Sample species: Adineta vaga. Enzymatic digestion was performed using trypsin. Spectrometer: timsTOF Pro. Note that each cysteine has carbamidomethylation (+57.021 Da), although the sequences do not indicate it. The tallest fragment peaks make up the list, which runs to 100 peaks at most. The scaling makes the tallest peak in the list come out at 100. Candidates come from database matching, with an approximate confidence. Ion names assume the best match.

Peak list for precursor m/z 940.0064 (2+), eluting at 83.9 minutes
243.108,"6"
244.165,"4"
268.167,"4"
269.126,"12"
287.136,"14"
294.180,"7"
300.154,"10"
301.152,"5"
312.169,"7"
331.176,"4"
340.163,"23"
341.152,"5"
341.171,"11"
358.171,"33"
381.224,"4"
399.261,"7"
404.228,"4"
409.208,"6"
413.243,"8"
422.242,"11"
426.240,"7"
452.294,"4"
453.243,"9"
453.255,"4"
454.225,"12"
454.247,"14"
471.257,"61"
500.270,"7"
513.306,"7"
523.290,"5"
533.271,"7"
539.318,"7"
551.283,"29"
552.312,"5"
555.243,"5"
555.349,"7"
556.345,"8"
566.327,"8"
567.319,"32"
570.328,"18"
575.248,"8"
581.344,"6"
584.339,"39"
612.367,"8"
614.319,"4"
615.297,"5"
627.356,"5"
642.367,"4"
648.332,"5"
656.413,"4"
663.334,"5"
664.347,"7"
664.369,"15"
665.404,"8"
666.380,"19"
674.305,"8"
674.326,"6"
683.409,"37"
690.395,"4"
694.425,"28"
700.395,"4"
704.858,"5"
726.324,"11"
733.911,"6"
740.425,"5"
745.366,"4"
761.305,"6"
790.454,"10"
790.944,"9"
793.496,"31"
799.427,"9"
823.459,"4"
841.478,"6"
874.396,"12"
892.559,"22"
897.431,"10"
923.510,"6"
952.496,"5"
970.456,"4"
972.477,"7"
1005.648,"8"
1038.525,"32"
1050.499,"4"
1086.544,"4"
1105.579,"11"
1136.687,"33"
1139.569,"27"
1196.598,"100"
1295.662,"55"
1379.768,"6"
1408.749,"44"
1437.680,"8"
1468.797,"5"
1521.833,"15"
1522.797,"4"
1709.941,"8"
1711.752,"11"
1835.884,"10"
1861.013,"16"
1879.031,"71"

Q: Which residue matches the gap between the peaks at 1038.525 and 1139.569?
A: The gap comes to 101.044. The residue that fits is threonine (T), residue mass 101.048.

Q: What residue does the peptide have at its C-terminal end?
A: Residue: lysine (K).

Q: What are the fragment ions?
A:
ion	m/z
y2 +FK	294.180
y3 +Q	422.242
y4 +E	551.283
y5 +L	664.369
y8 +STW	1038.525
y9 +T	1139.569
y10 +G	1196.598
y11 +V	1295.662
y11++	648.332
y12 +L	1408.749
y13 +I	1521.833
b3 +ANT	287.136
b4 +A	358.171
b5 +I	471.257
b6 +L	584.339
b7 +V	683.409
b8 +G	740.425
b9 +T	841.478
y3-H2O	404.228
y4-H2O	533.271
b3-H2O	269.126
b4-H2O	340.163
b5-H2O	453.243
b5-NH3	454.225
b6-H2O	566.327
b6-NH3	567.319
b7-H2O	665.404
b7-NH3	666.380
b9-H2O	823.459
a6	556.345
int(TAIL)	399.261

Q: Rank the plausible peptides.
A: ANTAILVGTSTWLEQFK
Match confidence: very likely, 90%
Lower-ranked matches: ANTALLVGTSTWLEQFK, long shot, 10%
The I/L forms fit the peaks equally well.

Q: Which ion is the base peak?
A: Identity of m/z 1196.598: y10 - the last 10 residues (GTSTWLEQFK), charge 1+.

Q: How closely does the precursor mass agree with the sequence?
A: Computed m/z 940.0016, giving +5.1 ppm error.

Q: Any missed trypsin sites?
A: Count: 0.

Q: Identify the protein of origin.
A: Calx-beta domain-containing protein (EDS130_LOCUS27037, A0A814YTA0, Adineta ricciae), residues 728 to 744; the same sequence is also encoded elsewhere (other genes: 11).